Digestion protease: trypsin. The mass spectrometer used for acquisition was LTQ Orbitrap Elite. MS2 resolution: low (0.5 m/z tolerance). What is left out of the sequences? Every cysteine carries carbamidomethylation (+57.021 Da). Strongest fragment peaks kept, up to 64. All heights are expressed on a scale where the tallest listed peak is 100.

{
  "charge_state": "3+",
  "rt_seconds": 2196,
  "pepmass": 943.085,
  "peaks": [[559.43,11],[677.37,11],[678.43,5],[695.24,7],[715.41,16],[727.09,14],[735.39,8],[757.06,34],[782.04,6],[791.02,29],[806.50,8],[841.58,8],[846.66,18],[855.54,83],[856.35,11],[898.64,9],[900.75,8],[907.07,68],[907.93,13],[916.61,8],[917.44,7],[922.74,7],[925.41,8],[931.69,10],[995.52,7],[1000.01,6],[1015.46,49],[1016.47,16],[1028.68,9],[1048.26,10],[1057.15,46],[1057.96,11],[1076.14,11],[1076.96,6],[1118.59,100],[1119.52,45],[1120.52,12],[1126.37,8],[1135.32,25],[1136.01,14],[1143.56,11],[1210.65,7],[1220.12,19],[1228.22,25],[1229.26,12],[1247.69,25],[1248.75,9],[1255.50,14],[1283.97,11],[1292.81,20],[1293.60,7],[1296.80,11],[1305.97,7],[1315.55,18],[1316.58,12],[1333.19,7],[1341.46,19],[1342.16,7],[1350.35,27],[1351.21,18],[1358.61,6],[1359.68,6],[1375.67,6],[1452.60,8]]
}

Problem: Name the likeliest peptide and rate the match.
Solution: KDEGEGVGGADGAGDHQEPSQETGEATAK
How sure: 99%
Could also be: none in contention

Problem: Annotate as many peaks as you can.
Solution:
677.37,y7
678.43,y7 13C
715.41,b7
727.09,b16^2
757.06,y14^2
782.04,b17-18^2
791.02,b17^2
806.50,y8
855.54,b18^2
900.75,y28^3
907.07,y18^2
1000.01,y20^2
1015.46,b11
1016.47,b11 13C
1028.68,y21^2
1057.15,y22^2
1076.14,b22^2
1118.59,y11
1119.52,y11 13C
1135.32,y24^2
1143.56,b13
1210.65,b25-18^2
1228.22,y26^2
1247.69,y12
1248.75,y12 13C
1255.50,b26^2
1292.81,y27^2
1296.80,b27-18^2
1315.55,b15
1316.58,b15 13C
1350.35,y28^2
1358.61,y13-17
1359.68,y13-17 13C
1375.67,y13
1452.60,b16

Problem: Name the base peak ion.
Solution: The ion observed at m/z 1118.59 is y11. It represents the last 11 residues (PSQETGEATAK), charge 1+.

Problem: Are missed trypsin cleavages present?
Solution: Uncut after K1; total 1.

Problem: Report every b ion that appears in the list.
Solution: b7, b11, b13, b15, b16, b17, b18, b22 and b26.

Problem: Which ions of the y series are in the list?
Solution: y7, y8, y11, y12, y13, y14, y18, y20, y21, y22, y24, y26, y27 and y28.